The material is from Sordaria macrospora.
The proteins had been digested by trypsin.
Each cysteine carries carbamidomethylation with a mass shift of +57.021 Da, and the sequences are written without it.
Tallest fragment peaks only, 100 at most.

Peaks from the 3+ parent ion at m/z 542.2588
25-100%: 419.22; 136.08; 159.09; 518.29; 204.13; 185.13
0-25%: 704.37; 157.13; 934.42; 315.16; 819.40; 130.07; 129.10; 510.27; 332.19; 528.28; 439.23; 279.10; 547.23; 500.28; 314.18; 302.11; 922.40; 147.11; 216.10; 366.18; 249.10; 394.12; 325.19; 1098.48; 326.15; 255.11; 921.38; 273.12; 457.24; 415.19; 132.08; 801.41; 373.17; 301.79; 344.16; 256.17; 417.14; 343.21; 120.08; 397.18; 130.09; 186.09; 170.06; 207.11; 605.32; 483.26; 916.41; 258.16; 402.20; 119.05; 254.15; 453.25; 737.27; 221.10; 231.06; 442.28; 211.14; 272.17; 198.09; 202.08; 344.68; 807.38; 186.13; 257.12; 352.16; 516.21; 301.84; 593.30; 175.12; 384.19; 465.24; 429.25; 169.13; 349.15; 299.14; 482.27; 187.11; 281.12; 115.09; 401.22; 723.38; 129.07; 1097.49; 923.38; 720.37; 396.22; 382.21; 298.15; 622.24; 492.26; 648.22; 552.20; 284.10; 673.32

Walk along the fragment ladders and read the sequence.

The neutral mass is 1623.755 Da for the 3+ precursor at m/z 542.2588.

y ladder as read from the C-terminus, with water plus a proton (19.018) as the base:
y1 147.11: +128.09 = K
y2 204.13: +57.02 = G
y3 332.19: +128.06 = Q
y4 419.22: +87.03 = S
y5 518.29: +99.07 = V
y6 704.37: +186.08 = W
y7 819.40: +115.03 = D
y8 934.42: +115.02 = D
y9 1097.49: +163.07 = Y
Remaining mass between the last y ion and MH+: 527.27 = residues left unassigned

From a start of one proton (1.007), the b ions read from the N-terminal end:
b2 185.13: +184.12 = perhaps A + L/I (order unknown)
b3 256.17: +71.04 = A
b ion 457.24: +201.07 = perhaps N + S (order unknown)
b ion 528.28: +71.04 = A

Result: (184.12 Da)A(201.07 Da)AYDDWVSQGK, incomplete where a mass is shown.

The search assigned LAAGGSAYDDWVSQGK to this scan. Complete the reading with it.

- LA: calculated 184.121, observed 184.12
- GGS: calculated 201.075, observed 201.07
The peptide's calculated mass is 1623.753 Da.

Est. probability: 99%
Assignments: 419.22 -> y4, 136.08 -> Imm-Y, 159.09 -> Imm-W, 518.29 -> y5, 204.13 -> y2, 185.13 -> b2, 704.37 -> y6, 157.13 -> a2, 934.42 -> y8, 315.16 -> y3-NH3, 819.40 -> y7, 129.10 -> y1-H2O, 510.27 -> b7-H2O, 332.19 -> y3, 528.28 -> b7, 439.23 -> b6-H2O, 279.10 -> internal YD, 500.28 -> y5-H2O, 314.18 -> y3-H2O, 302.11 -> internal DW, 147.11 -> y1, 216.10 -> internal SQ, 394.12 -> internal YDD, 255.11 -> internal SQG-H2O, 273.12 -> internal SQG, 457.24 -> b6, 256.17 -> b3, 417.14 -> internal DDW, 130.09 -> y1-NH3, 186.09 -> internal QG, 916.41 -> y8-H2O, 402.20 -> y4-NH3, 231.06 -> internal DD, 198.09 -> internal SQ-H2O, 202.08 -> internal GGS, 186.13 -> y2-H2O, 257.12 -> internal AAGG, 516.21 -> internal DDWV, 429.25 -> a6, 187.11 -> y2-NH3, 401.22 -> y4-H2O, 129.07 -> internal AG, 1097.49 -> y9, 673.32 -> b8-H2O